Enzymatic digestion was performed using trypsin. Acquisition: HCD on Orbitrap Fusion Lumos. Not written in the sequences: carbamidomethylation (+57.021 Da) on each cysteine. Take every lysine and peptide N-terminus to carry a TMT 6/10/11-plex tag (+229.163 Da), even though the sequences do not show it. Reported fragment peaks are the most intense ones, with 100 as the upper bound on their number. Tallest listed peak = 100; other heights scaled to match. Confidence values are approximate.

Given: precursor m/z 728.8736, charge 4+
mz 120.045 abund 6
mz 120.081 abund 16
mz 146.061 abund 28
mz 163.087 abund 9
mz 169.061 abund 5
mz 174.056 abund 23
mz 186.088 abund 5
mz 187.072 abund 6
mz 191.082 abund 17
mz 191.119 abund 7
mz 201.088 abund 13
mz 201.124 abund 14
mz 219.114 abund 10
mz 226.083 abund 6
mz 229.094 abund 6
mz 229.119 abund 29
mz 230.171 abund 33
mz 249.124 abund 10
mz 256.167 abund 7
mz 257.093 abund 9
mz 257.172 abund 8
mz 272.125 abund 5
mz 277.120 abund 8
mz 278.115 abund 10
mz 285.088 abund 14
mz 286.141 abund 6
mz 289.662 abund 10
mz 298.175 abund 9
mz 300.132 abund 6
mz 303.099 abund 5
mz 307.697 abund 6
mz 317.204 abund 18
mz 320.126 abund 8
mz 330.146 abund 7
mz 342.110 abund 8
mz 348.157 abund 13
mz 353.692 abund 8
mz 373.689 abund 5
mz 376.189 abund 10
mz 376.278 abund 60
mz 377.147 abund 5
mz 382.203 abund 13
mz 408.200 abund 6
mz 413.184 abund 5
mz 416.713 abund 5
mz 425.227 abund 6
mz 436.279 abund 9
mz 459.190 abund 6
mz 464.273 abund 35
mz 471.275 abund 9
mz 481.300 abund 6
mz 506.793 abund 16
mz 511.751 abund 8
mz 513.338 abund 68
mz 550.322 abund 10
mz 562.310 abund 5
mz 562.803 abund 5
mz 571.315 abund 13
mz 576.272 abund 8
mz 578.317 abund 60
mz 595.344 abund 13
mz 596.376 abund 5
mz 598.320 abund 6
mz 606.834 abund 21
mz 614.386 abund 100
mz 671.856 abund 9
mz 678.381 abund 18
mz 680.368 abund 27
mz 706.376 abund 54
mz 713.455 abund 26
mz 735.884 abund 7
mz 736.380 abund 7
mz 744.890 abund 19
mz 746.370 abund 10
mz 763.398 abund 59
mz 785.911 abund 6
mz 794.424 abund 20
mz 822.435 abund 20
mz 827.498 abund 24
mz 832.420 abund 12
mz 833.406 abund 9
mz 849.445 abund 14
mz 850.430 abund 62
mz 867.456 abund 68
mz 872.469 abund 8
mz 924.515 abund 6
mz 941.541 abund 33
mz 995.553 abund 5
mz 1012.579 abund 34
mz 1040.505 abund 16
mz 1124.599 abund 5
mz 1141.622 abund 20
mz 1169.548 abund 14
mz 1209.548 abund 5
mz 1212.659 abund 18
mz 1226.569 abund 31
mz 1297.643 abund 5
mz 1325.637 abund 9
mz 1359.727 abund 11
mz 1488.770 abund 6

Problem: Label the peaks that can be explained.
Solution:
imm(F): 120.081
int. EG-H2O: 169.061
int. QG: 186.088
int. EG: 187.072
int. FA-CO: 191.119
int. AE: 201.088
int. VT: 201.124
int. FA: 219.114
int. NN: 229.094
int. VE: 229.119
intact tag: 230.171
int. EF-CO: 249.124
int. GVV: 256.167
y2 2+: 257.172
int. AEA: 272.125
int. EF: 277.120
int. SW[Trp->Kynurenin]: 278.115
int. EGV: 286.141
int. NQG: 300.132
y3 2+: 307.697
b1: 317.204
int. W[Trp->Kynurenin]E: 320.126
int. EFA-H2O: 330.146
int. EFA: 348.157
int. VEF: 376.189
y1: 376.278
int. W[Trp->Kynurenin]EG: 377.147
a2: 436.279
b2: 464.273
y6 2+: 471.275
y7 2+: 506.793
y2: 513.338
a3: 550.322
y8-H2O 2+: 562.310
y8-NH3 2+: 562.803
y8 2+: 571.315
b3: 578.317
y3-H2O: 596.376
y9-NH3 2+: 598.320
y9 2+: 606.834
y3: 614.386
y10-NH3 2+: 671.856
a4: 678.381
y10 2+: 680.368
b4: 706.376
y4: 713.455
y11-H2O 2+: 735.884
y18 3+: 736.380
y11 2+: 744.890
b5-NH3: 746.370
b5: 763.398
y12-NH3 2+: 785.911
y12 2+: 794.424
a6: 822.435
y5: 827.498
b6-H2O: 832.420
b6-NH3: 833.406
b6: 850.430
y14 2+: 872.469
y6-NH3: 924.515
y6: 941.541
y7-NH3: 995.553
y7: 1012.579
b7: 1040.505
y8-NH3: 1124.599
y8: 1141.622
b8: 1169.548
b9-NH3: 1209.548
y9: 1212.659
b9: 1226.569
a10: 1297.643
b10: 1325.637
y10: 1359.727
y11: 1488.770

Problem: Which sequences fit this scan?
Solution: SFNQGSW[Trp->Kynurenin]EGVVEFAEANNVTHK (prob. 0.90)

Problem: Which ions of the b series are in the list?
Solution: b1, b2, b3, b4, b5, b6, b7, b8, b9 and b10.